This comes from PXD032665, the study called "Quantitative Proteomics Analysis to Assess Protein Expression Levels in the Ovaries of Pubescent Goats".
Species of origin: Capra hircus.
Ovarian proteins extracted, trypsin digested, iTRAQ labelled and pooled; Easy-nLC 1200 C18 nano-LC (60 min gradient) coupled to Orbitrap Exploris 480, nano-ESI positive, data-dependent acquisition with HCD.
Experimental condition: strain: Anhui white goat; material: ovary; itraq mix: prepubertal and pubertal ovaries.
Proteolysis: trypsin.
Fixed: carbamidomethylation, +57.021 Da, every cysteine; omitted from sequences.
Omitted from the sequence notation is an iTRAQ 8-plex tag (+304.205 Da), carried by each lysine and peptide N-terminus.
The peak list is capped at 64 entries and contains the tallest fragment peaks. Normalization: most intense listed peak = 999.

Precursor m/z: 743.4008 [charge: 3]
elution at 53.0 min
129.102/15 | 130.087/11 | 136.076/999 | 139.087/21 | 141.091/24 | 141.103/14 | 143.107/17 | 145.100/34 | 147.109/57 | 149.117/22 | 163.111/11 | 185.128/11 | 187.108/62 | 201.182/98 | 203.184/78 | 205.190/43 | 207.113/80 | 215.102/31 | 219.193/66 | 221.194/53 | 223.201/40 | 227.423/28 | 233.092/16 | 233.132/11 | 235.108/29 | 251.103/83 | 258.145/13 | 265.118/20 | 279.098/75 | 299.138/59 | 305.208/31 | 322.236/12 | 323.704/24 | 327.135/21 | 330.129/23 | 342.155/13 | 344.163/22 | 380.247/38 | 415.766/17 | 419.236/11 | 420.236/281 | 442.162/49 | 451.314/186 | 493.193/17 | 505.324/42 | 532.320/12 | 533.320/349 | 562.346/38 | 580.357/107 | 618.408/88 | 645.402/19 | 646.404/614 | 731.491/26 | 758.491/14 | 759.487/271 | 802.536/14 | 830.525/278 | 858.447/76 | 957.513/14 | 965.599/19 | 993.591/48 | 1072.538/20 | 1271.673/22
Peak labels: 451.314 -> y1, 580.357 -> y2, 858.447 -> y4, 957.513 -> y5, 1072.538 -> y6, 420.236 -> b1, 533.320 -> b2, 646.404 -> b3, 759.487 -> b4, 830.525 -> b5, 993.591 -> b6, 1271.673 -> b8, 562.346 -> y2-H2O, 505.324 -> a2, 618.408 -> a3, 731.491 -> a4, 185.128 -> int. IA, 187.108 -> int. DV-CO, 207.113 -> int. AY-CO, 215.102 -> int. DV, 235.108 -> int. AY, 251.103 -> int. YD-CO, 279.098 -> int. YD, 299.138 -> int. YY-CO, 327.135 -> int. YY, 330.129 -> int. DVD, 493.193 -> int. YDVD, 136.076 -> immonium Y, 305.208 -> cleaved tag
Assignment: DLLIAYYDVDYEK, 99%
Elemental formula: C90[13C]14H158N20[15N]2O31 | Calculated mass: 2227.1874 Da | Share of listed intensity explained: 81% | Observed mass: 2227.181 Da